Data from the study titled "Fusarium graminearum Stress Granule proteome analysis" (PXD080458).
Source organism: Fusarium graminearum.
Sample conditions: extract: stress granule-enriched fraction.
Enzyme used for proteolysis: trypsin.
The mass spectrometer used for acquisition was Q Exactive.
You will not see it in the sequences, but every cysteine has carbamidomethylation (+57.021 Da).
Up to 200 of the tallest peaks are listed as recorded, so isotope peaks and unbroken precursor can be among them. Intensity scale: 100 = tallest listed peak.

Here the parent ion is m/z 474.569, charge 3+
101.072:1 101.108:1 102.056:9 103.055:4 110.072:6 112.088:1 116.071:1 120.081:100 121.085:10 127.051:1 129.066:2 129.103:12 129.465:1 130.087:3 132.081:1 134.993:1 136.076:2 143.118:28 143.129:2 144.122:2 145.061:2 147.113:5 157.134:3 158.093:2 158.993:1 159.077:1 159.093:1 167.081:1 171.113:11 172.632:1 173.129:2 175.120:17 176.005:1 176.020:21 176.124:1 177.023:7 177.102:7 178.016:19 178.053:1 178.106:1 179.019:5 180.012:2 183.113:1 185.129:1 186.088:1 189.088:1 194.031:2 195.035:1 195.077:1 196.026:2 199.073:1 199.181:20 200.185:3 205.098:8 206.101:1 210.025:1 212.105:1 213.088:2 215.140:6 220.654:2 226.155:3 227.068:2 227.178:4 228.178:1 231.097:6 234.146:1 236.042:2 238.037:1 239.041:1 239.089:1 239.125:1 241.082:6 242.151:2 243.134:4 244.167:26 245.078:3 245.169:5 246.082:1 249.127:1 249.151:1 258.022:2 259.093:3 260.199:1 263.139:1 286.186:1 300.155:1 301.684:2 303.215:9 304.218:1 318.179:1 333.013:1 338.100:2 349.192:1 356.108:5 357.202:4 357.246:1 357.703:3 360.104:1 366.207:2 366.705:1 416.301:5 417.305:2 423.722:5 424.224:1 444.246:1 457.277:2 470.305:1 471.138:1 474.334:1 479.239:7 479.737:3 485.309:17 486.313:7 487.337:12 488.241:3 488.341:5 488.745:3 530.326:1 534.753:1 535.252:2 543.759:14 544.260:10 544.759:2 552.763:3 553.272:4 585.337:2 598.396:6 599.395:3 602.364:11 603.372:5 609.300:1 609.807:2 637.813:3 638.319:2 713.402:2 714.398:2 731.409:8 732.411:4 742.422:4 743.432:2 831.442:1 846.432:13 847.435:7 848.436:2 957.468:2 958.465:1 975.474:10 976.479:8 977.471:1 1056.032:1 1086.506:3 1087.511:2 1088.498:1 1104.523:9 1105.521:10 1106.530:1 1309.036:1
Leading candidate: FGIEEDEDAIKR
Confidence in the match: secure
Elemental formula: C61H96N16O23; Calculated monoisotopic mass: 1420.6834 Da; Cleavages seen: 11 of 11; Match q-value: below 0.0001; Source protein: SAP domain-containing protein (FUG_LOCUS331727, A0A2H3HMC4); Residues: 139-150; Measured neutral mass: 1420.685 Da; Residues the ladder does not order: none
Fragment ions: 101.11 imm. K; 102.06 imm. E; 112.09 imm. R-NH3; 120.08 imm. F; 121.09 imm. F isotope; 143.12 GI-CO internal; 144.12 GI-CO internal isotope; 157.13 AI-CO internal; 158.09 y(1)-NH3; 171.11 GI internal; 175.12 y(1); 176.12 y(1) isotope; 177.10 a(2); 178.11 a(2) isotope; 185.13 AI internal; 205.10 b(2); 206.10 b(2) isotope; 215.14 IE-CO internal; 227.07 ED-H2O internal; 231.10 EE-CO internal; 241.08 EE-H2O internal; 243.13 IE internal; 245.08 ED internal; 246.08 ED internal isotope; 259.09 EE internal; 286.19 y(2)-NH3; 300.16 GIE internal; 301.68 y(5)++; 303.22 y(2); 304.22 y(2) isotope; 318.18 b(3); 357.20 y(6)-H2O++; 357.70 y(6)-H2O++ isotope; 360.10 DED internal; 366.21 y(6)++; 416.30 y(3); 417.31 y(3) isotope; 423.72 y(7)++; 424.22 y(7)++ isotope; 470.31 y(4)-NH3; 479.24 y(8)-H2O++; 479.74 y(8)-H2O++ isotope; 487.34 y(4); 488.24 y(8)++; 488.34 y(4) isotope; 488.75 y(8)++ isotope; 543.76 y(9)-H2O++; 544.26 y(9)-H2O++ isotope; 544.76 y(9)-H2O++ 2nd isotope; 552.76 y(9)++; 585.34 y(5)-NH3; 602.36 y(5); 603.37 y(5) isotope; 609.30 y(10)++; 609.81 y(10)++ isotope; 637.81 y(11)++; 638.32 y(11)++ isotope; 713.40 y(6)-H2O; 714.40 y(6)-H2O isotope; 731.41 y(6); 732.41 y(6) isotope; 846.43 y(7); 847.44 y(7) isotope; 848.44 y(7) 2nd isotope; 957.47 y(8)-H2O; 958.47 y(8)-H2O isotope; 975.47 y(8); 976.48 y(8) isotope; 1086.51 y(9)-H2O; 1087.51 y(9)-H2O isotope; 1104.52 y(9); 1105.52 y(9) isotope; 1106.53 y(9) 2nd isotope